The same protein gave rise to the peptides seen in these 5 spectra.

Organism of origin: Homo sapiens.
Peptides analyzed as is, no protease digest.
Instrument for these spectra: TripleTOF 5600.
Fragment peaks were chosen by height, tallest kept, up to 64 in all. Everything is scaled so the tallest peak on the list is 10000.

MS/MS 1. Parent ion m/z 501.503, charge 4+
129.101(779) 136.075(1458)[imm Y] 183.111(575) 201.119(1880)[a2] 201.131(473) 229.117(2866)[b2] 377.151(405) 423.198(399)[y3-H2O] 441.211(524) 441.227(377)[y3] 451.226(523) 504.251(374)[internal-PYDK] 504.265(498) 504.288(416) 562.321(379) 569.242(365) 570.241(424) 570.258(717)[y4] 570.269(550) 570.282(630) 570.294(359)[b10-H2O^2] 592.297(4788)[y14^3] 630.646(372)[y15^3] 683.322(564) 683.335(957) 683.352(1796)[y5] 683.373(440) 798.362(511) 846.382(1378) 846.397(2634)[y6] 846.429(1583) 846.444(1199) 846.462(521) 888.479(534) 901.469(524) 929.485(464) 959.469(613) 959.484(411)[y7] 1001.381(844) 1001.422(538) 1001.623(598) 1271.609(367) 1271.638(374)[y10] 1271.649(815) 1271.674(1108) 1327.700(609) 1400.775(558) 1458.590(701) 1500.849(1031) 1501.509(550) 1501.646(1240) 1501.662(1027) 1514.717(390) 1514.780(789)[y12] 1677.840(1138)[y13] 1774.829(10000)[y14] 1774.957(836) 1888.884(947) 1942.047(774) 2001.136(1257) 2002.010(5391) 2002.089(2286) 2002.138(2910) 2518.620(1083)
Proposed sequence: IDPYDKPNTIYIERHE
Probability: 0.99

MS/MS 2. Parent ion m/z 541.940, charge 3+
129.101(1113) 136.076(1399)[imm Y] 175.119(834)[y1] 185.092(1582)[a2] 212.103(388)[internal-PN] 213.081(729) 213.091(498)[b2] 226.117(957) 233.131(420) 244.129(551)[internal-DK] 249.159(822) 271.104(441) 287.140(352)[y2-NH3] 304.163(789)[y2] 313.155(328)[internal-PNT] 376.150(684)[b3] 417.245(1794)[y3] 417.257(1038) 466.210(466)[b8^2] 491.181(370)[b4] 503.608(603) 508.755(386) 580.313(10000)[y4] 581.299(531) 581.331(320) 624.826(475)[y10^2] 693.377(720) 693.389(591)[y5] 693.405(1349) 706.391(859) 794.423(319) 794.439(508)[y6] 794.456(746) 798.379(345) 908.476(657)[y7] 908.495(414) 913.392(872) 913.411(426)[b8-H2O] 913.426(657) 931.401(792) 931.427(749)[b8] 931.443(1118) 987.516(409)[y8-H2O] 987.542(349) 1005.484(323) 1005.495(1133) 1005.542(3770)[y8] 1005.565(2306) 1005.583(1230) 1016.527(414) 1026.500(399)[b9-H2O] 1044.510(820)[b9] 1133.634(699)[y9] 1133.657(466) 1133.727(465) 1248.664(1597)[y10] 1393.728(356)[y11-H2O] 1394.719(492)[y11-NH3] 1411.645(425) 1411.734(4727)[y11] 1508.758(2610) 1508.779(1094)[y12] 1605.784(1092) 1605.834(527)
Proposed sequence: DPYDKPNTIYIER
Probability: 0.99

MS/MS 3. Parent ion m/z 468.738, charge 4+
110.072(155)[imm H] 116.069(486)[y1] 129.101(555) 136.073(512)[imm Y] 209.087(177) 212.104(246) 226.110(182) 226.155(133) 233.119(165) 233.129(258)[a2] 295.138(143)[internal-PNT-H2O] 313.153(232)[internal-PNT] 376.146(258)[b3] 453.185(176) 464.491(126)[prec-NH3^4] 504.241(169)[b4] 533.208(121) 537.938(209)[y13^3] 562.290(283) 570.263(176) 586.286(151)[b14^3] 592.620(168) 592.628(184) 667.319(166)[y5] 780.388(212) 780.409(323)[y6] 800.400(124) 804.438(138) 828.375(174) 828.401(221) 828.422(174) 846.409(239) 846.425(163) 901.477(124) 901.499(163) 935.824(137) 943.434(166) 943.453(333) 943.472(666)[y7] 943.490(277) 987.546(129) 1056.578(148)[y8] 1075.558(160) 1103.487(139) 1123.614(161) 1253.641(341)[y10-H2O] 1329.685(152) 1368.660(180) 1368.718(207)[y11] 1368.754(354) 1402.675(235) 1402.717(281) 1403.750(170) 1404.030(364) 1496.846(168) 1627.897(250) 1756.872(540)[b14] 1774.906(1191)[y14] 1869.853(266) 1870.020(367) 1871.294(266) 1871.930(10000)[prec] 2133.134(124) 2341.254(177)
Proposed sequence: PYDKPNTIYIERHEP
Probability: 0.99

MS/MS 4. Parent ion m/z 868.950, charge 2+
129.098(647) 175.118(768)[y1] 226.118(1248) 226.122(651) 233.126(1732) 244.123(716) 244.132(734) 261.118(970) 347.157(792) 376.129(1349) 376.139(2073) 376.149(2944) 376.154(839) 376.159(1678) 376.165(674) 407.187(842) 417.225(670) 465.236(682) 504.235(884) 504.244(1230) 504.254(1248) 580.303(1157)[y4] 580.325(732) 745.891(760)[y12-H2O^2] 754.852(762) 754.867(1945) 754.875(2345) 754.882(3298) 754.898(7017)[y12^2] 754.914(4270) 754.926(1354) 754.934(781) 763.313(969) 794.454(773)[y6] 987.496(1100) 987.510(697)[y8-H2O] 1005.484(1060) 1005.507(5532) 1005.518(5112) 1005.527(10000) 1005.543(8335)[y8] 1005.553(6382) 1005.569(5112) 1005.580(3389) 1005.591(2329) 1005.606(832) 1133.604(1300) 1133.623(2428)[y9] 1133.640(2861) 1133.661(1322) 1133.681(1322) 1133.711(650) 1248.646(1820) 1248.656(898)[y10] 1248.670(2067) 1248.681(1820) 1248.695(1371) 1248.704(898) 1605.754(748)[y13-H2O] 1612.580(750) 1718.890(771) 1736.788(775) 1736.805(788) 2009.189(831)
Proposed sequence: IDPYDKPNTIYIER
Probability: 0.99

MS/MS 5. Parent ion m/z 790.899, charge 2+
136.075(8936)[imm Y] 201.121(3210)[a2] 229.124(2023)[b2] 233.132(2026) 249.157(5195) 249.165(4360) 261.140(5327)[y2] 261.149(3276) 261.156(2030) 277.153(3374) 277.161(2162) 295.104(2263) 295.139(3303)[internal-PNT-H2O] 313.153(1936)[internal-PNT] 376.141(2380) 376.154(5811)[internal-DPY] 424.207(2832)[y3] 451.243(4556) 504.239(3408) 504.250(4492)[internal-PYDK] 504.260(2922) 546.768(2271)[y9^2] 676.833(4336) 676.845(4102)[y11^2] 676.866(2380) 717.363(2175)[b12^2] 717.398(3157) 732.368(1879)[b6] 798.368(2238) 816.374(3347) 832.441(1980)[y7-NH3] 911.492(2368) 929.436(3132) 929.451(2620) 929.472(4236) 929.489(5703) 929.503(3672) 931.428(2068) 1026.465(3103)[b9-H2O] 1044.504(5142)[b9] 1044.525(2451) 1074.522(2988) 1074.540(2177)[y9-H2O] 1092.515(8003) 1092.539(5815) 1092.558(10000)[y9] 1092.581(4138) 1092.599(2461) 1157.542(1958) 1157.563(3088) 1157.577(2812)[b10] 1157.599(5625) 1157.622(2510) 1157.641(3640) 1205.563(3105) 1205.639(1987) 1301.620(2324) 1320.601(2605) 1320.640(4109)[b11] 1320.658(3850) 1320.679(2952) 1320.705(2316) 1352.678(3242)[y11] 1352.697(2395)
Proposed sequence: IDPYDKPNTIYIE
Probability: 0.99

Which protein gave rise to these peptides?
Sortilin-related receptor (SORL1, Q92673).